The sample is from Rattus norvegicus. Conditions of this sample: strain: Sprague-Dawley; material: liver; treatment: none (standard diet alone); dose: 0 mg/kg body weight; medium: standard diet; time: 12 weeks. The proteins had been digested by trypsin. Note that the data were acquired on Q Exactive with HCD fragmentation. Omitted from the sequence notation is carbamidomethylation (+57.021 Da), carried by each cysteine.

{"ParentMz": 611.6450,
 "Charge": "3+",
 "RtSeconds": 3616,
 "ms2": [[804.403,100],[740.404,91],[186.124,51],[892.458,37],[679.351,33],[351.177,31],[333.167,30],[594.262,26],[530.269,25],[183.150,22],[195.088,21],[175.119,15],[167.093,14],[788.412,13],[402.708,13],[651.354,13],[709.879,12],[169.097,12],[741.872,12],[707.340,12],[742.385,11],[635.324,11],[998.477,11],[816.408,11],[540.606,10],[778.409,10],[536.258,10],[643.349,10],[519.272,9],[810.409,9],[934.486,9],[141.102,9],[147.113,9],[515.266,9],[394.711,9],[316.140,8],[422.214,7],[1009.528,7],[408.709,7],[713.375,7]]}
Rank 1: NVHGGAVSLGHPIGM(+15.99)SGAR
Confidence: secure, 99%
Also possible: nothing close
Molecular formula: C76H125N27O24S | Intensity explained: 77% | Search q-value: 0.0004 | Taxon: Rattus norvegicus | Precursor neutral mass: 1831.913 Da
Assigned peaks:
804.403	y8
740.404	y8-CH4SO
186.124	a2
892.458	b10
351.177	b3
333.167	b3-H2O
594.262	y6
530.269	y6-CH4SO
195.088	HG internal
175.119	y1
167.093	HG-CO internal
402.708	y8^2+
709.879	y16-CH4SO^2+
741.872	y16^2+
707.340	y7
635.324	b7
998.477	y10
540.606	y17^3+
778.409	y17-CH4SO^2+
536.258	b6
643.349	y7-CH4SO
810.409	y17^2+
934.486	y10-CH4SO
515.266	b11^2+
713.375	y15^2+